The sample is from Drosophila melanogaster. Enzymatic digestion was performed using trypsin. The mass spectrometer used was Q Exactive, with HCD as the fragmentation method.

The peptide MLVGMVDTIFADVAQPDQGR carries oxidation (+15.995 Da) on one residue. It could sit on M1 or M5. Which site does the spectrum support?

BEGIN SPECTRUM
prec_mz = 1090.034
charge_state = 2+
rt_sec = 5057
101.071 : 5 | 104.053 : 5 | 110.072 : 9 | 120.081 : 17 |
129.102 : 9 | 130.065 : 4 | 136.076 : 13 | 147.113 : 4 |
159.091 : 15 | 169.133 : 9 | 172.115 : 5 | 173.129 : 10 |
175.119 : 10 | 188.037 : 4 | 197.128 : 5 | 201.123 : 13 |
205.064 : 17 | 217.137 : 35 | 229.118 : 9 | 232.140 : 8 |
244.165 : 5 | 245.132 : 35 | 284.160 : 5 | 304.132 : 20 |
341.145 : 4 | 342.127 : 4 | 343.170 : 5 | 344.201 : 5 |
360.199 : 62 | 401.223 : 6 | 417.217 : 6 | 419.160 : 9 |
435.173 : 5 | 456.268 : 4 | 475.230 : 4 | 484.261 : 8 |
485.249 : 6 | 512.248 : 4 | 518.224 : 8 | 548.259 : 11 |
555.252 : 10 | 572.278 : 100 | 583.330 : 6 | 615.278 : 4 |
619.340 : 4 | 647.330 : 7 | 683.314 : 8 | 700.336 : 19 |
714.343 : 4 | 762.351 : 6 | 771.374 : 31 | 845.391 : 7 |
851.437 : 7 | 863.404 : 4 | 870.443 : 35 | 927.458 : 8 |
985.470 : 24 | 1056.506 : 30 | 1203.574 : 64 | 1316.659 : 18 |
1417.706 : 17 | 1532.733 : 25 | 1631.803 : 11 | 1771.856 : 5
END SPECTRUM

There is a fit between b2 at 245.132, b3 at 344.201 and b4 at 401.223 and M5, and none between b2 at 245.132, b3 at 344.201 and b4 at 401.223 and M1. site: M5 | peptide: MLVGM[Oxidation]VDTIFADVAQPDQGR.

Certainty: firm
Assigned peaks: [(572.278, "y5"), (1203.574, "y11"), (360.199, "y3"), (870.443, "y8"), (245.132, "b2"), (217.137, "a2"), (771.374, "y7"), (1056.506, "y10"), (1532.733, "y14"), (985.470, "y9"), (304.132, "int. VGM[Oxidation]"), (700.336, "y6"), (1316.659, "y12"), (205.064, "int. GM[Oxidation]"), (1417.706, "y13"), (120.081, "imm. F"), (548.259, "b5"), (1631.803, "y15"), (555.252, "y5-NH3"), (175.119, "y1"), (419.160, "int. GM[Oxidation]VD"), (232.140, "y2"), (683.314, "y6-NH3"), (484.261, "b5-CH4SO"), (647.330, "b6"), (845.391, "b8-H2O"), (762.351, "b7"), (417.217, "int. LVGM[Oxidation]"), (583.330, "b6-CH4SO"), (401.223, "b4"), (344.201, "b3"), (104.053, "imm. M"), (343.170, "y3-NH3"), (101.071, "imm. Q"), (1771.856, "y17-CH4SO"), (475.230, "y4"), (863.404, "b8"), (341.145, "int. QPD")]